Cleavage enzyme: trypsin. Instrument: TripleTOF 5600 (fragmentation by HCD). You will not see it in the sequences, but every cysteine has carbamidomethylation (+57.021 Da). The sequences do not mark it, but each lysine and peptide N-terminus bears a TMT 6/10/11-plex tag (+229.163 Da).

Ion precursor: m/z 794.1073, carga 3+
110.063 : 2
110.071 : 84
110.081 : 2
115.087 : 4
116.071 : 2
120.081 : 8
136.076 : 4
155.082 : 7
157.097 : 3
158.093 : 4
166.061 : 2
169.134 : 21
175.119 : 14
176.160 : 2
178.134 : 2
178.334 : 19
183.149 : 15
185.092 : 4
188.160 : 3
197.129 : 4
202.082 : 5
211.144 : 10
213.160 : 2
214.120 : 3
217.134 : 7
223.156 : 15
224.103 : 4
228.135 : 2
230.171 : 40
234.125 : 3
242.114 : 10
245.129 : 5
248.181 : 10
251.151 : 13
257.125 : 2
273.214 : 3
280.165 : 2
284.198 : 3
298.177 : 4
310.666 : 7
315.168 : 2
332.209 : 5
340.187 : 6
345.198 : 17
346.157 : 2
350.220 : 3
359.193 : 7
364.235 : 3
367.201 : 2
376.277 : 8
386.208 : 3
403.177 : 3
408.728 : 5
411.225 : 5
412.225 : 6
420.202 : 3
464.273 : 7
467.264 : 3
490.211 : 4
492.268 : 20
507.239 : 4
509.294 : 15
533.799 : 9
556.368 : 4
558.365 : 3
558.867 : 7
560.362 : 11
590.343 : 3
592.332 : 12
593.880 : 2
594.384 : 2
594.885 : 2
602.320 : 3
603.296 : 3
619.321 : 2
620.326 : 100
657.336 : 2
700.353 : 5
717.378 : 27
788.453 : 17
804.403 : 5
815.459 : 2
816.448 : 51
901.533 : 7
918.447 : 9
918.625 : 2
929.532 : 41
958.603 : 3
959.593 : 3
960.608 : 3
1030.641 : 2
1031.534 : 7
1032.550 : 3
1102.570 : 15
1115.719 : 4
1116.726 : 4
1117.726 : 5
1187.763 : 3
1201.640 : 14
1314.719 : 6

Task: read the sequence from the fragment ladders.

Precursor: m/z 794.1073; charge: 3+; neutral mass: 2379.300 Da.

y ladder, starting at 19.018 for water plus a proton, read from the C-terminus:
y1 175.119: +156.101 = R
y 420.202: +245.083 = a gap consistent with M + N
y 507.239: +87.037 = S
y 804.403: +297.164 = an unassigned stretch
y 918.447: +114.044 = N
y 1031.534: +113.087 = L/I
y 1102.570: +71.036 = A
y 1201.640: +99.070 = V
y 1314.719: +113.079 = L/I
From the last y ion to the whole peptide (MH+): 1065.59 = an unassigned stretch

The b series goes from the N-terminus, and its starting value is a proton (1.007):
b1 345.198: +344.191 = D with the terminal +229.16
b2 492.268: +147.070 = F
b3 620.326: +128.058 = Q
b4 717.378: +97.052 = P
b5 816.448: +99.070 = V
b6 929.532: +113.084 = L/I

The complement of y 1314.719 lies 137.06 from b 929.532: H

So far the sequence reads DFQPVLHLVALN(297.164 Da)S(245.083 Da)R, with masses in place of the unread parts. Each L may be isoleucine.

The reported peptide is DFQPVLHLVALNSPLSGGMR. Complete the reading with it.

Gap 297.164 -> SPL (297.169)
Gap 245.083 -> GGM (245.083)
The whole peptide comes to 2379.294 Da, against 2379.300 measured.

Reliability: confident
Peaks accounted for: 175.119 = y1 | 420.202 = y4 | 507.239 = y5 | 310.666 = y6++ | 359.193 = y7++ | 804.403 = y8 | 918.447 = y9 | 1031.534 = y10 | 1102.570 = y11 | 1201.640 = y12 | 1314.719 = y13 | 345.198 = b1 | 492.268 = b2 | 620.326 = b3 | 717.378 = b4 | 816.448 = b5 | 929.532 = b6 | 533.799 = b7++ | 590.343 = b8++ | 158.093 = y1-NH3 | 346.157 = y3-NH3 | 403.177 = y4-NH3 | 490.211 = y5-NH3 | 602.320 = b3-H2O | 603.296 = b3-NH3 | 700.353 = b4-NH3 | 464.273 = a2 | 592.332 = a3 | 788.453 = a5 | 901.533 = a6 | 157.097 = internal SP-CO | 169.134 = internal PV-CO | 183.149 = internal PL-CO | 185.092 = internal SP | 197.129 = internal PV | 202.082 = internal NS | 211.144 = internal PL | 213.160 = internal VL | 223.156 = internal LH-CO | 228.135 = internal LN | 251.151 = internal LH | 280.165 = internal SPL-H2O | 284.198 = internal LVA | 298.177 = internal SPL | 315.168 = internal LNS | 350.220 = internal VLH | 364.235 = internal LHL | 110.071 = H immonium | 120.081 = F immonium | 230.171 = cleaved tag